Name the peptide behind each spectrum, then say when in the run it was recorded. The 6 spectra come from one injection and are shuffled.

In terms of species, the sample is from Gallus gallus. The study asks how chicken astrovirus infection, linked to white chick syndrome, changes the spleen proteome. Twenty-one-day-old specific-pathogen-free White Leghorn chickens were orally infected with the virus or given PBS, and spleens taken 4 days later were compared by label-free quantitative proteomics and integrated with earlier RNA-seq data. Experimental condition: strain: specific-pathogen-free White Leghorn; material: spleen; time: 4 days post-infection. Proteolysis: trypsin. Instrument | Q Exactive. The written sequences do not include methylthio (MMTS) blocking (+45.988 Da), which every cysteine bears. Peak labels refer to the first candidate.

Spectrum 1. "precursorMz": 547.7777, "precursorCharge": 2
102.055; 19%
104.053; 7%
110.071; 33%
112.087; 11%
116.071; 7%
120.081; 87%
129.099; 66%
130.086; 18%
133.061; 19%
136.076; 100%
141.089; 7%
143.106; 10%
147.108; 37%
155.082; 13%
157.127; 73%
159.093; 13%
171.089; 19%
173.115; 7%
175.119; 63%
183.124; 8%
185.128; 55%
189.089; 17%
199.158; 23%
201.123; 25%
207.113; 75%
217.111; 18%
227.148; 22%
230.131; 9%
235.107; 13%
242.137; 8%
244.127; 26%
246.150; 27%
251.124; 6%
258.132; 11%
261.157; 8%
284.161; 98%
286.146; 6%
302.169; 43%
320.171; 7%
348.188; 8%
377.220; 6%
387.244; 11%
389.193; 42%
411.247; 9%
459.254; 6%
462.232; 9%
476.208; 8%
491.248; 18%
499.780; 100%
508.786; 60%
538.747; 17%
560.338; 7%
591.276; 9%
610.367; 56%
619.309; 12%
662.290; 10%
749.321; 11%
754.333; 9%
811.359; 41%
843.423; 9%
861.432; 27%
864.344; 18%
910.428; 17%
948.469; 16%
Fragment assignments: 136.076: imm Y, 185.128: b2, 811.359: y7, 244.127: y2-NH3, 102.055: imm E, 130.086: y1-NH3, 910.428: y8, 462.232: y4, 591.276: y5, 754.333: y6, 261.157: y2, 348.188: y3
Top hit: ALVGYENSNK (secure)
Retention time: 35.7 min

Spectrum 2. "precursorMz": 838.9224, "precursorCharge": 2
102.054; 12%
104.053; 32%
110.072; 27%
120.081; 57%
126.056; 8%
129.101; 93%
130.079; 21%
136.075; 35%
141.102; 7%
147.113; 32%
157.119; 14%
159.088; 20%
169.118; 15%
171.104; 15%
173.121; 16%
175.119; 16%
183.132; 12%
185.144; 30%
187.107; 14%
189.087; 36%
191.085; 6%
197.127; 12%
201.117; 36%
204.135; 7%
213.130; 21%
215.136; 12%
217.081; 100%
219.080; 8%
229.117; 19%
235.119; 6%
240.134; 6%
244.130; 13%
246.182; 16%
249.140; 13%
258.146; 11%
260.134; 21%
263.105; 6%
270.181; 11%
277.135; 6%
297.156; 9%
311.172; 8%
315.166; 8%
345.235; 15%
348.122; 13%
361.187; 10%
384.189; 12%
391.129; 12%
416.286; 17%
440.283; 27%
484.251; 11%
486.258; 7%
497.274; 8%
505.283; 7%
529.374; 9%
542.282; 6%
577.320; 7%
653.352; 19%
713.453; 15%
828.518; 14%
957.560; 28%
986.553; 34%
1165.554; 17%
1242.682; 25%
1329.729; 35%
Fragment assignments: 217.081: b2, 129.101: y1-H2O, 189.087: a2, 1329.729: y13, 147.113: y1, 104.053: imm M, 957.560: y9, 1242.682: y12, 416.286: y4, 246.182: y2, 828.518: y8, 348.122: b3, 391.129: internal MSGD, 102.054: imm E, 270.181: internal AVV, 529.374: y5
Top hit: SEMSGDLEDALLAVVK (secure)
Retention time: 157.1 min

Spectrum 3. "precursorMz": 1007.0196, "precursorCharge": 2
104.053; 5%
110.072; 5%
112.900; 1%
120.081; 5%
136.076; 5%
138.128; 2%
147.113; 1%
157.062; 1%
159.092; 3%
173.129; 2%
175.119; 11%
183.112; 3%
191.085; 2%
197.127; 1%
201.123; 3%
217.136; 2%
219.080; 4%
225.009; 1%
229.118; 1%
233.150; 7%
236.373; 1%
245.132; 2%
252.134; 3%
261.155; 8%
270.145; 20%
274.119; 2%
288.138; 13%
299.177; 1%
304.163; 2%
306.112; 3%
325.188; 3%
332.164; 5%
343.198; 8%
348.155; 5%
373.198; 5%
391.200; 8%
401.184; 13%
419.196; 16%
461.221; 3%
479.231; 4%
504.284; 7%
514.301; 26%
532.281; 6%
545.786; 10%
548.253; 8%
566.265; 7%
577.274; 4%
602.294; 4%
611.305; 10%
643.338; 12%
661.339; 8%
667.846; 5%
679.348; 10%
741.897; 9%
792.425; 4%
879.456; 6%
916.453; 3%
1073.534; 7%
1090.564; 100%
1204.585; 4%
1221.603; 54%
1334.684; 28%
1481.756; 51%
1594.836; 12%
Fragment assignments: 1090.564: y9, 1221.603: y10, 1481.756: y12, 1334.684: y11, 514.301: y4, 270.145: b3-H2O, 419.196: b4, 401.184: b4-H2O, 1594.836: y13, 643.338: y5, 175.119: y1, 545.786: y9^2+, 679.348: b6, 611.305: y10^2+, 391.200: a4, 661.339: b6-H2O, 504.284: a5, 1073.534: y9-NH3, 532.281: b5, 110.072: imm H, 104.053: imm M, 120.081: imm F, 667.846: y11^2+, 332.164: internal SMI, 1204.585: y10-NH3, 219.080: internal SM, 577.274: internal PNHVE, 792.425: b7, 602.294: y10-H2O^2+, 479.231: internal SMIF, 306.112: internal SSM, 201.123: b2, 183.112: b2-H2O, 304.163: y2, 191.085: internal SM-CO, 245.132: internal MI, 217.136: internal MI-CO, 173.129: a2, 229.118: internal VE
Top hit: LSSMIFIMPNHVEPLER (secure)
Retention time: 125.6 min

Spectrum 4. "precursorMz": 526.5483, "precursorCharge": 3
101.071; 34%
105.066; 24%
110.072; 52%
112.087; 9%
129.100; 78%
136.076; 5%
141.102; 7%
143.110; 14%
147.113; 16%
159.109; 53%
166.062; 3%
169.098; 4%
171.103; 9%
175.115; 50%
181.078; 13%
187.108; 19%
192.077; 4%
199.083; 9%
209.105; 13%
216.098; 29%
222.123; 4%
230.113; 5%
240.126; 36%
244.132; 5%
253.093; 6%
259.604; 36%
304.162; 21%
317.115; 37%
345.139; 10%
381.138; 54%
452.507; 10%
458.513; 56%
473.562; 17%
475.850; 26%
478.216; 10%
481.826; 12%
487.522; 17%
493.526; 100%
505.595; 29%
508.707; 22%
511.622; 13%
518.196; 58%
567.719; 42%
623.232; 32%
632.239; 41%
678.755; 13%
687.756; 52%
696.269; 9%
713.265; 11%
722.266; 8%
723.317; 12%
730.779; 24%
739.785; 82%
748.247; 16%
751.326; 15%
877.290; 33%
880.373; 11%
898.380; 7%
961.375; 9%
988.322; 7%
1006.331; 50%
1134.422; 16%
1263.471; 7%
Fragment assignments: 493.526: y12^3+, 739.785: y12^2+, 518.196: y4, 381.138: y3, 110.072: imm H, 687.756: y11-NH3^2+, 1006.331: y8, 567.719: y9^2+, 632.239: y10^2+, 317.115: y5^2+, 259.604: y4^2+, 101.071: imm Q, 877.290: y7, 623.232: y10-H2O^2+, 216.098: internal SQ, 730.779: y12-H2O^2+, 187.108: b2, 748.247: y6, 1134.422: y9, 345.139: internal SQE, 696.269: y11^2+, 112.087: imm R-NH3, 1263.471: y10, 988.322: y8-H2O, 253.093: internal DH, 169.098: b2-H2O
Top hit: VSQEKEEDDHGCR (secure)
Retention time: 19.1 min

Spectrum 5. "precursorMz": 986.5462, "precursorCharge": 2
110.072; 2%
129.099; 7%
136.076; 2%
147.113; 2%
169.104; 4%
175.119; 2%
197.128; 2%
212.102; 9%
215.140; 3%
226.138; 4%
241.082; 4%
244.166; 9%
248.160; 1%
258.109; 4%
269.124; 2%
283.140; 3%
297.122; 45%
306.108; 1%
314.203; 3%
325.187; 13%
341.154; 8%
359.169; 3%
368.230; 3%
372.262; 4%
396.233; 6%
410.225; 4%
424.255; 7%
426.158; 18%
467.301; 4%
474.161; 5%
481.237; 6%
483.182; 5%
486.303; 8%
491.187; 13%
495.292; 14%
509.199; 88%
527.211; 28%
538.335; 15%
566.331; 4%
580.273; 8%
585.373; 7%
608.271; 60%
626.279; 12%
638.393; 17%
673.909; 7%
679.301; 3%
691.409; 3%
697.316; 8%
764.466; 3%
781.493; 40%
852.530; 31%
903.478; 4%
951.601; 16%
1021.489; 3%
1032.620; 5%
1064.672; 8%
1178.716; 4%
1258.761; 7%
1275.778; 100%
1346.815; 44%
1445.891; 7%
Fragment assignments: 1275.778: y12, 509.199: b5-H2O, 608.271: b6-H2O, 297.122: b3, 1346.815: y13, 781.493: y7, 852.530: y8, 527.211: b5, 426.158: b4, 638.393: y12^2+, 951.601: y9, 538.335: internal PVVNK, 495.292: internal PNLVA, 325.187: internal PNL, 626.279: b6, 244.166: y2, 212.102: internal PN, 697.316: b7, 486.303: y4, 1064.672: y10, 673.909: y13^2+, 585.373: y5, 1258.761: y12-NH3, 1445.891: y14, 424.255: internal PNLV, 1178.716: y11, 258.109: internal QE, 372.262: y3, 679.301: b7-H2O, 1021.489: b10, 283.140: internal APN, 764.466: y7-NH3, 269.124: a3, 197.128: internal PV, 147.113: y1
Top hit: [-17.0265]-QGQETVAPNLVAPVVNKPK (secure)
Retention time: 85.8 min

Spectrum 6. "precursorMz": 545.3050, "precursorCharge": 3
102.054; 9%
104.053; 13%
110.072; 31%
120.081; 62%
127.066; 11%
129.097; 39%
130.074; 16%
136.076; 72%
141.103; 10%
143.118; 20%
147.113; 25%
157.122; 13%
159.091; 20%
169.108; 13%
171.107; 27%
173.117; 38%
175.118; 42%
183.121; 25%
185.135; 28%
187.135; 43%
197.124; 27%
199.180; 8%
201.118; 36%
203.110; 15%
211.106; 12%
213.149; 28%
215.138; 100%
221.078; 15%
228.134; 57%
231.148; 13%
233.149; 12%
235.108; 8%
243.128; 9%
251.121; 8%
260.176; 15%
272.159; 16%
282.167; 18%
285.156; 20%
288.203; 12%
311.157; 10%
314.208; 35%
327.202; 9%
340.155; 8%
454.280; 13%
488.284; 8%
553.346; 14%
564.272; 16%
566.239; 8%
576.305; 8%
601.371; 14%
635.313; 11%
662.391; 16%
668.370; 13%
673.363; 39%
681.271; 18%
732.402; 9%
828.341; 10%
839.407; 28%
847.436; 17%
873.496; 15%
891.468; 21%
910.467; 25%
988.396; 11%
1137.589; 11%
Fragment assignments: 228.134: b2, 110.072: imm H, 147.113: y1, 910.467: y8, 553.346: y5, 454.280: y4, 668.370: y6, 211.106: b2-NH3, 1137.589: y10, 327.202: b3
Top hit: LNVAVNLNQDVGHLK (secure)
Retention time: 87.5 min